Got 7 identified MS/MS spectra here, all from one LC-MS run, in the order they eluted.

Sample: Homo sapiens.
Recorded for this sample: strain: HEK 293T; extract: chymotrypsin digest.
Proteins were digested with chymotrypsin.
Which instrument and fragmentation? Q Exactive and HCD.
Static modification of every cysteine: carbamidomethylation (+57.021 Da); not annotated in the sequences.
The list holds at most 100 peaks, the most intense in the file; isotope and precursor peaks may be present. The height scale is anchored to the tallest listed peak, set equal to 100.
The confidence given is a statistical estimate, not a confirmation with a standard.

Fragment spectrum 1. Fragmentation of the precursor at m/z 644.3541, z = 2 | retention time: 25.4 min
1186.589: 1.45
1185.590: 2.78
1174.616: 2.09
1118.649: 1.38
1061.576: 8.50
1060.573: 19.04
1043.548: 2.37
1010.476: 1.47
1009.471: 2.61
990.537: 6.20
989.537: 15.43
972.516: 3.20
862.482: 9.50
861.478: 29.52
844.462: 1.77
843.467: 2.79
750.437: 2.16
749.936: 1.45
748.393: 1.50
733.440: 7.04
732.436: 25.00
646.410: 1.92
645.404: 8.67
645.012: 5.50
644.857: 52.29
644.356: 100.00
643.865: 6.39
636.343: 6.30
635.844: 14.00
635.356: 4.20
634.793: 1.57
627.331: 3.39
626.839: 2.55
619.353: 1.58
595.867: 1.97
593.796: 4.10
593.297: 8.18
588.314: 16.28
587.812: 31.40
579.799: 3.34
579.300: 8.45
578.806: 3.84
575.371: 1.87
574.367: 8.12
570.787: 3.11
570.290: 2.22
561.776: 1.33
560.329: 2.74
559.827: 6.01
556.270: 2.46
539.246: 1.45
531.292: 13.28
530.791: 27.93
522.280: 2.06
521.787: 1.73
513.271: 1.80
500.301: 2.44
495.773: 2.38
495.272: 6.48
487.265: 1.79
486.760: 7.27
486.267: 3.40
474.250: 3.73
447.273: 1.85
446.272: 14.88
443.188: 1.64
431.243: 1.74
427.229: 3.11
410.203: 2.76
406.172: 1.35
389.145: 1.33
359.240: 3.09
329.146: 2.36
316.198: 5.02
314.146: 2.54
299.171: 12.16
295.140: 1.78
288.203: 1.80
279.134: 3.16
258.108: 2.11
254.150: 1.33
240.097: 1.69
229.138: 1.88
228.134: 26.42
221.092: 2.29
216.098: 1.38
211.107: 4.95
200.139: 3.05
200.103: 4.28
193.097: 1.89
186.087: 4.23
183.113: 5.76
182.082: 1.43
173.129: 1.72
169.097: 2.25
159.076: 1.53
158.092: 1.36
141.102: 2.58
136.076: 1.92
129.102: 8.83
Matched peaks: 158.092 [internal-NA-CO], 159.076 [internal-SA], 186.087 [internal-NA], 200.103 [internal-AQ], 200.139 [a2], 211.107 [b2-NH3], 228.134 [b2], 229.138 [b2 isotope], 240.097 [internal-QE-H2O], 258.108 [internal-QE], 288.203 [y2], 299.171 [b3], 314.146 [internal-NAQ], 329.146 [internal-AQE], 359.240 [y3], 410.203 [b4-NH3], 427.229 [b4], 431.243 [y8++], 443.188 [internal-NAQE], 446.272 [y4], 447.273 [y4 isotope], 486.267 [y9-H2O++], 486.760 [y9-NH3++], 487.265 [y9-NH3++ isotope], 495.272 [y9++], 495.773 [y9++ isotope], 521.787 [y10-H2O++], 522.280 [y10-NH3++], 530.791 [y10++], 531.292 [y10++ isotope], 539.246 [b5-NH3], 556.270 [b5], 570.290 [b11-NH3++], 570.787 [b11-NH3++ isotope], 574.367 [y5], 575.371 [y5 isotope], 578.806 [b11++], 579.300 [y11-NH3++], 579.799 [y11-NH3++ isotope], 587.812 [y11++], 588.314 [y11++ isotope], 635.844 [prec-NH3++], 636.343 [prec-NH3++ isotope], 644.356 [prec++], 644.857 [prec++ isotope], 732.436 [y7], 733.440 [y7 isotope], 843.467 [y8-H2O], 861.478 [y8], 862.482 [y8 isotope], 972.516 [y9-NH3], 989.537 [y9], 990.537 [y9 isotope], 1043.548 [y10-NH3], 1060.573 [y10], 1061.576 [y10 isotope], 1174.616 [y11]
Candidate peptides:
- LNAQESAKSARL | confident

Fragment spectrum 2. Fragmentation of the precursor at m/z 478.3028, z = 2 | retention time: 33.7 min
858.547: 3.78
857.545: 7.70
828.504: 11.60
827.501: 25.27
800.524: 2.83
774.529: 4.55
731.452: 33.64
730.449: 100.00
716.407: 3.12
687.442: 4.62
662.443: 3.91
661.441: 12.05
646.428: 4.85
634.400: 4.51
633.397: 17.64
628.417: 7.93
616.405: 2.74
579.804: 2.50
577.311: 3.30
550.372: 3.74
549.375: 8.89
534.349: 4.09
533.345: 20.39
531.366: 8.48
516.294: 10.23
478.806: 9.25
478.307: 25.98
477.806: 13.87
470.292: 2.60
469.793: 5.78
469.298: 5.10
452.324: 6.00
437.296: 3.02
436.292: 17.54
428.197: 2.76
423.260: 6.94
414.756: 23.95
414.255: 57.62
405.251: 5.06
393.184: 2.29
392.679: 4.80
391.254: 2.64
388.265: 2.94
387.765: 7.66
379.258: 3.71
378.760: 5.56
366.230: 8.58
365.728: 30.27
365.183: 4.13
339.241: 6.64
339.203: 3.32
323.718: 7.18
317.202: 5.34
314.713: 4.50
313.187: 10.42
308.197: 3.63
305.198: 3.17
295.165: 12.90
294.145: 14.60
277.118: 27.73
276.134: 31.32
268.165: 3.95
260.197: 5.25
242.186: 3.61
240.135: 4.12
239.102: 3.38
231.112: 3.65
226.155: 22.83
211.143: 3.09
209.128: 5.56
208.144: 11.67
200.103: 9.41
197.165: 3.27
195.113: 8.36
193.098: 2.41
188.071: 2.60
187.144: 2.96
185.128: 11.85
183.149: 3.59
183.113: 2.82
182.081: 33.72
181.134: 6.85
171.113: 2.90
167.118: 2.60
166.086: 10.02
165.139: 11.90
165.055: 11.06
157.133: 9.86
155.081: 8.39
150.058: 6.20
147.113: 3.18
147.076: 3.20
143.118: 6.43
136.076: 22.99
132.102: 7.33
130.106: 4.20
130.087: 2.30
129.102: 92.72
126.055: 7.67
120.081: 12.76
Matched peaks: 136.076 [imm(Y)], 167.118 [internal-PP-CO], 182.081 [y1], 183.149 [internal-PI-CO], 195.113 [internal-PP], 208.144 [b2-H2O], 209.128 [b2-NH3], 211.143 [internal-PI], 226.155 [b2], 242.186 [internal-IK], 295.165 [y2], 305.198 [b3-H2O], 308.197 [internal-PPI], 317.202 [y5++], 339.241 [internal-PIK], 365.728 [y6++], 366.230 [y6++ isotope], 378.760 [b7-H2O++], 379.258 [b7-H2O++ isotope], 387.765 [b7++], 388.265 [b7++ isotope], 405.251 [y3-H2O], 414.255 [y7++], 414.756 [y7++ isotope], 423.260 [y3], 436.292 [internal-PPIK], 437.296 [internal-PPIK isotope], 452.324 [internal-PIKL], 469.298 [prec-H2O++], 469.793 [prec-NH3++], 470.292 [prec-NH3++ isotope], 533.345 [b5], 534.349 [b5 isotope], 549.375 [internal-PPIKL], 633.397 [y5], 634.400 [y5 isotope], 646.428 [internal-PPPIKL], 661.441 [b6], 662.443 [b6 isotope], 730.449 [y6], 731.452 [y6 isotope], 774.529 [b7], 827.501 [y7], 828.504 [y7 isotope]
Candidate peptides:
- KPPPIKLY | confident

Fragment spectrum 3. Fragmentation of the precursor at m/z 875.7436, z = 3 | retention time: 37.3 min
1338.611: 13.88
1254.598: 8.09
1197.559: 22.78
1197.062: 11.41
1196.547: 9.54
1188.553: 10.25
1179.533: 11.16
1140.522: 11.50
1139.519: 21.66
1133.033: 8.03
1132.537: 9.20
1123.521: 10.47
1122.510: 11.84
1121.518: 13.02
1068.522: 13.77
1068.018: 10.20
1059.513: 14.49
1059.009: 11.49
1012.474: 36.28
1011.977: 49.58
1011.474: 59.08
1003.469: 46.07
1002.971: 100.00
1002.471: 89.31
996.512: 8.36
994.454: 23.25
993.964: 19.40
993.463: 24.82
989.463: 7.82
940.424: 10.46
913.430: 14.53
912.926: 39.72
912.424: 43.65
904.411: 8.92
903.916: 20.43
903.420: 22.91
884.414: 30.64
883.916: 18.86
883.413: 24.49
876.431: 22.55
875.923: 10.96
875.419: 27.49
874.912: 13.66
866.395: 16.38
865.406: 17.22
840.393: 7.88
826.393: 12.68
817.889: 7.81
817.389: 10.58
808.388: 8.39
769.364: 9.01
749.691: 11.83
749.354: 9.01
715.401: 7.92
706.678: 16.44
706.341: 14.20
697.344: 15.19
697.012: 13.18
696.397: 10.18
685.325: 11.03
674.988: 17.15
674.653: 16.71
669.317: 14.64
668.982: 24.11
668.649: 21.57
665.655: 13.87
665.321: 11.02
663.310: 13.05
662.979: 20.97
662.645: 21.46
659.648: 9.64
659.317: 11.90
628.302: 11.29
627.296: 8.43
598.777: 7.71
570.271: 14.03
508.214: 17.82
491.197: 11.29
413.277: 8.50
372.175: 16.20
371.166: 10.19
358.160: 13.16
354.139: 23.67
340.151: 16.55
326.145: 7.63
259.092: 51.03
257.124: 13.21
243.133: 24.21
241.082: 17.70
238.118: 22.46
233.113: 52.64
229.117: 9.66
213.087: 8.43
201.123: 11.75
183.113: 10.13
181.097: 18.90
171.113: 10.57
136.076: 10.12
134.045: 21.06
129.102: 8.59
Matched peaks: 134.045 [y1], 201.123 [internal-EV-CO], 229.117 [internal-EV], 233.113 [y2], 241.082 [internal-EE-H2O], 243.133 [internal-IE], 257.124 [b3], 259.092 [internal-EE], 340.151 [internal-EEV-H2O], 354.139 [b5-NH3], 358.160 [internal-EEV], 371.166 [b5], 372.175 [internal-IEE], 491.197 [y4], 508.214 [b7-NH3], 706.341 [y15-H2O++], 840.393 [b21++], 865.406 [b11-H2O], 883.413 [b11], 903.420 [b23-H2O++], 903.916 [b23-H2O++ isotope], 904.411 [b23-H2O++ 2nd isotope], 912.424 [b23++], 912.926 [b23++ isotope], 913.430 [b23++ 2nd isotope], 940.424 [b12], 993.463 [b13-H2O], 1002.471 [y22++], 1002.971 [y22++ isotope], 1003.469 [y22++ 2nd isotope], 1011.474 [b13], 1012.474 [b13 isotope], 1059.009 [b26-H2O++], 1059.513 [b26-H2O++ isotope], 1068.018 [b26++], 1068.522 [b26++ isotope], 1121.518 [b14-H2O], 1132.537 [b27++], 1133.033 [b27++ isotope], 1139.519 [b14], 1140.522 [b14 isotope], 1196.547 [b15]
Candidate peptides:
- QGAGGPGPGGFGAQGPKGGSGSGPTIEEVD | confident

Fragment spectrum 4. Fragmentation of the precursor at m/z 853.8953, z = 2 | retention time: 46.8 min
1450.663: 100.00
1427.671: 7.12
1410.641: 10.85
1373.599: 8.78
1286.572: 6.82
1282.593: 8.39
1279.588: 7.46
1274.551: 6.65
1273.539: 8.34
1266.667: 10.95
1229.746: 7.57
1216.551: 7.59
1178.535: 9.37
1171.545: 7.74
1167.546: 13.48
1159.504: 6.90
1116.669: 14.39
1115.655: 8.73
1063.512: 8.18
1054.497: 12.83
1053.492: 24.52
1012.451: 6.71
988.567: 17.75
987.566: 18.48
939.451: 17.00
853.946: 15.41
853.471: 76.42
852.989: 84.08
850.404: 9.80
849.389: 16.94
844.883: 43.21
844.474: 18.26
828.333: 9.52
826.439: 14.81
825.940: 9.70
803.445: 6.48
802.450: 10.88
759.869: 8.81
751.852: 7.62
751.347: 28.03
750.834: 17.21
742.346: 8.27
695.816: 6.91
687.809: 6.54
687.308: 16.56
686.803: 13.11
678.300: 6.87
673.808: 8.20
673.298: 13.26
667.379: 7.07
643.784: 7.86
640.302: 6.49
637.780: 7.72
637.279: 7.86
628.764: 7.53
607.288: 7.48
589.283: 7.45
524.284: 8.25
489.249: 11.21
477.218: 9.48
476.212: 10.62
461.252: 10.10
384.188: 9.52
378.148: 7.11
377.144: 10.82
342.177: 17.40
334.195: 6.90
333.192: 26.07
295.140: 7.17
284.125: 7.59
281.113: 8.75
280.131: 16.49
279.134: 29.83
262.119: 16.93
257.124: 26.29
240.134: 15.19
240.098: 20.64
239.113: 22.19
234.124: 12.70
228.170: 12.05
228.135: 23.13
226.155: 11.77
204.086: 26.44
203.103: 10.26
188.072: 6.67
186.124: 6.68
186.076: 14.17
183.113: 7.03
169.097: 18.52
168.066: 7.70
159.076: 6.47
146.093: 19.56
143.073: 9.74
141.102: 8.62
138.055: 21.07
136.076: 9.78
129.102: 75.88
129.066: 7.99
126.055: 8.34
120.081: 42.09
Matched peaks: 120.081 [imm(F)], 239.113 [b2-H2O], 240.098 [b2-NH3], 257.124 [b2], 262.119 [y2-H2O], 280.131 [y2], 284.125 [internal-PAD], 589.283 [b11-H2O++], 640.302 [b12-NH3++], 844.883 [prec-H2O++], 1063.512 [b10-NH3], 1167.546 [y10], 1178.535 [b11-NH3], 1279.588 [b12-NH3], 1282.593 [y11], 1410.641 [b13-NH3], 1427.671 [b13], 1450.663 [y13]
Candidate peptides:
- QQPADAERALDTMNF | probable

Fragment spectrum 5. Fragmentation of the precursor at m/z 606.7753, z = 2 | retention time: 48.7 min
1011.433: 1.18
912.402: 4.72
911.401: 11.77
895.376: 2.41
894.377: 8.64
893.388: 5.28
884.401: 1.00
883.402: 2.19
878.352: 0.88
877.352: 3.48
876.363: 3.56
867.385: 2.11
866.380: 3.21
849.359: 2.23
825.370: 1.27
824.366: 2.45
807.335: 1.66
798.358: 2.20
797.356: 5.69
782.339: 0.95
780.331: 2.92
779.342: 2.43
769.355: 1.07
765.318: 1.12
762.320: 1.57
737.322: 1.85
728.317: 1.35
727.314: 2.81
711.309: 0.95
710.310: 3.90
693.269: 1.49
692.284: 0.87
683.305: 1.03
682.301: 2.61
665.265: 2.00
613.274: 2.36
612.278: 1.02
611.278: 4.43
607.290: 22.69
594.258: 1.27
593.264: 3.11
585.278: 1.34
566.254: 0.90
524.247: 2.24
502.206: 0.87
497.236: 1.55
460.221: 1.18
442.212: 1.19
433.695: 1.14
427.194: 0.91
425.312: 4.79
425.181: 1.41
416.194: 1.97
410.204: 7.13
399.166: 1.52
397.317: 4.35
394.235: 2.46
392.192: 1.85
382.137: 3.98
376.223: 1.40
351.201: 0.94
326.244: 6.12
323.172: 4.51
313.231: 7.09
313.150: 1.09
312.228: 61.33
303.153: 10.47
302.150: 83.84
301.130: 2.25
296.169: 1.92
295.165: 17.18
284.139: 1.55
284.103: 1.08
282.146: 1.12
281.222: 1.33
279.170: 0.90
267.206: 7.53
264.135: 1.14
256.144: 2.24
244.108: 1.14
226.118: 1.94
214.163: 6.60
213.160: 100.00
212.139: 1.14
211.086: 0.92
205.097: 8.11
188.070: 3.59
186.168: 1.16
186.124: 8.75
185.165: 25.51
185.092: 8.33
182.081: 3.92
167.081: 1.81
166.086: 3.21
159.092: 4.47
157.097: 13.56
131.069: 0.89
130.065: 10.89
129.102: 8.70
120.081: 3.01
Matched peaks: 157.097 [a2], 159.092 [imm(W)], 167.081 [b2-H2O], 185.092 [b2], 205.097 [y1], 264.135 [b3-H2O], 282.146 [b3], 284.139 [y2-H2O], 302.150 [y2], 303.153 [y2 isotope], 313.150 [internal-PQS], 323.172 [internal-PPQ], 392.192 [b4-H2O], 399.166 [y3-NH3], 410.204 [b4], 416.194 [y3], 427.194 [internal-PQSN], 497.236 [b5], 502.206 [internal-SNWN], 524.247 [internal-PPQSN], 593.264 [b6-H2O], 611.278 [b6], 612.278 [b6 isotope], 613.274 [internal-PQSNW], 727.314 [internal-PQSNWN], 728.317 [internal-PQSNWN isotope], 779.342 [b7-H2O], 780.331 [b7-NH3], 797.356 [b7], 798.358 [b7 isotope], 883.402 [a8], 884.401 [a8 isotope], 893.388 [b8-H2O], 894.377 [b8-NH3], 895.376 [b8-NH3 isotope], 911.401 [b8], 912.402 [b8 isotope], 1011.433 [y8-NH3]
Candidate peptides:
- SPPQSNWNPW | confident

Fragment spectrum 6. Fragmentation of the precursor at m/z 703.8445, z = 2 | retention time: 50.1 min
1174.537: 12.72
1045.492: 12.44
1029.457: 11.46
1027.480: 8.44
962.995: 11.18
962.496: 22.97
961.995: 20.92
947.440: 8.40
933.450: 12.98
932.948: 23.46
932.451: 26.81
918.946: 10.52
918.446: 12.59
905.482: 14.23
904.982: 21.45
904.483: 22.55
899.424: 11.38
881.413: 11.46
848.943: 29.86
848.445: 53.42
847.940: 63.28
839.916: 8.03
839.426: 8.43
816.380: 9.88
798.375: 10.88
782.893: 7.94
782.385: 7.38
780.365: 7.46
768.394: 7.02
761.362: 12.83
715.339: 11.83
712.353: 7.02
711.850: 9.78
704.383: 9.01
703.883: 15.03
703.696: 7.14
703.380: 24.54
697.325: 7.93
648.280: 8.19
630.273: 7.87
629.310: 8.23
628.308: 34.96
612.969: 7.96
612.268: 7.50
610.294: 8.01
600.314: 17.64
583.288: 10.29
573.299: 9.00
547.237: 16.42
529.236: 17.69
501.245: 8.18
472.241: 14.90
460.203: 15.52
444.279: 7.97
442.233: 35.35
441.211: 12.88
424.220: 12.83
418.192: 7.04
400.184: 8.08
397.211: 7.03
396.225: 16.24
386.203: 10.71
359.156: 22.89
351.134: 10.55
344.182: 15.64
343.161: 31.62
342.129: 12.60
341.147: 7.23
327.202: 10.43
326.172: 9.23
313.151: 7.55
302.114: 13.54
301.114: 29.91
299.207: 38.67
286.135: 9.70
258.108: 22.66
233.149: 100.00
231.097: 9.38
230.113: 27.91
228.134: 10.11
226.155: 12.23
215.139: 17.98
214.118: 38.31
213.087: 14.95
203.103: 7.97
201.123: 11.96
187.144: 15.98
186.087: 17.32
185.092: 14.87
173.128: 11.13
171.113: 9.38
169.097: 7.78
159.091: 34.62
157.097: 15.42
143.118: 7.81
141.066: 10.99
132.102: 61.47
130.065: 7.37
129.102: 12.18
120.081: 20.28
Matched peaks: 129.102 [a2], 132.102 [y1], 157.097 [b2], 159.091 [imm(W)], 214.118 [b3], 215.139 [y2-H2O], 228.134 [internal-GGL], 233.149 [y2], 299.207 [a4], 327.202 [b4], 341.147 [internal-TQE-H2O], 343.161 [internal-GGLD], 344.182 [y3-H2O], 359.156 [internal-TQE], 418.192 [internal-STTQ], 424.220 [b5-H2O], 442.233 [b5], 460.203 [internal-TTQE], 472.241 [y4-H2O], 600.314 [a6], 610.294 [b6-H2O], 628.308 [b6], 629.310 [b6 isotope], 697.325 [b7-H2O], 715.339 [b7], 761.362 [y7-H2O], 798.375 [b8-H2O], 816.380 [b8], 899.424 [b9-H2O], 947.440 [y8-H2O], 1027.480 [b10-H2O], 1045.492 [b10], 1174.537 [b11]
Candidate peptides:
- VGGLDWSTTQETL | confident

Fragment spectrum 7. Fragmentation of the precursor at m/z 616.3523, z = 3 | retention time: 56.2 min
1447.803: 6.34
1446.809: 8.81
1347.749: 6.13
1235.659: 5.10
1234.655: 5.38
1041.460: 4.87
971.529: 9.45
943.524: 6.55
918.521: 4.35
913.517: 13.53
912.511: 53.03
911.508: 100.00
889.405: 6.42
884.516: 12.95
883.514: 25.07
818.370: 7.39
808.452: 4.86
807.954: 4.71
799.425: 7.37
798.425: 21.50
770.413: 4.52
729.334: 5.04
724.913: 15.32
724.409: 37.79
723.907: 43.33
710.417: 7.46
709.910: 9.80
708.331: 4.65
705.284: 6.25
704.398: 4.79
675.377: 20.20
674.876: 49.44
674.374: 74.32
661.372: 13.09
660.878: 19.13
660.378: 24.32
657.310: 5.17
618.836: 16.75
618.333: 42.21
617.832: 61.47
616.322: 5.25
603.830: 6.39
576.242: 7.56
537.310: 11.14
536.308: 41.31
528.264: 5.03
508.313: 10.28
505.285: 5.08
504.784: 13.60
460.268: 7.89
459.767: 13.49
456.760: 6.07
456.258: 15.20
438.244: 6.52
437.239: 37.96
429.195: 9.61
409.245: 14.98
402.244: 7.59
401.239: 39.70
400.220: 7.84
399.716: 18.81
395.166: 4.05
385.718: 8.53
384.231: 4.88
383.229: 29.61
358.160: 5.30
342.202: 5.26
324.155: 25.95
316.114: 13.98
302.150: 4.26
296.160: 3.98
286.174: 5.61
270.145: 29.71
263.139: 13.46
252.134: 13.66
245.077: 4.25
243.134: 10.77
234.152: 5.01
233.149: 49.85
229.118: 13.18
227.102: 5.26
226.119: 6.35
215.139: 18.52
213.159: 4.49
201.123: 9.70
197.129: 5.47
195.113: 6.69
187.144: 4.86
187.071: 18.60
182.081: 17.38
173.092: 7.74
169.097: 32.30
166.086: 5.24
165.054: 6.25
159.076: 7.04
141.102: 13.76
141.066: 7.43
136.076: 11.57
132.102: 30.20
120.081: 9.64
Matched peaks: 132.102 [y1], 136.076 [imm(Y)], 141.102 [internal-PA-CO], 169.097 [internal-PA], 173.092 [internal-AT], 195.113 [internal-PP], 197.129 [internal-VP], 213.159 [internal-IV], 215.139 [y2-H2O], 227.102 [internal-PE], 233.149 [y2], 234.152 [y2 isotope], 243.134 [internal-EI], 252.134 [internal-PAT-H2O], 270.145 [internal-PAT], 286.174 [y3-H2O], 324.155 [internal-PPE], 342.202 [internal-EIV], 383.229 [y4-H2O], 384.231 [y4-H2O isotope], 399.716 [b6++], 400.220 [b6++ isotope], 401.239 [y4], 402.244 [y4 isotope], 437.239 [internal-LPPE], 438.244 [internal-LPPE isotope], 456.258 [b7++], 456.760 [b7++ isotope], 504.784 [b8++], 505.285 [b8++ isotope], 536.308 [internal-PPEIV], 537.310 [internal-PPEIV isotope], 674.374 [b11++], 674.876 [b11++ isotope], 675.377 [b11++ 2nd isotope], 723.907 [b12++], 724.409 [b12++ isotope], 724.913 [b12++ 2nd isotope], 798.425 [b6], 799.425 [b6 isotope], 807.954 [b14++], 808.452 [b14++ isotope], 883.514 [a7], 884.516 [a7 isotope], 911.508 [b7], 912.511 [b7 isotope], 913.517 [b7 2nd isotope], 918.521 [y9-H2O], 1234.655 [b10], 1235.659 [b10 isotope], 1347.749 [b11], 1446.809 [b12], 1447.803 [b12 isotope]
Candidate peptides:
- LRDYLHLPPEIVPATL | confident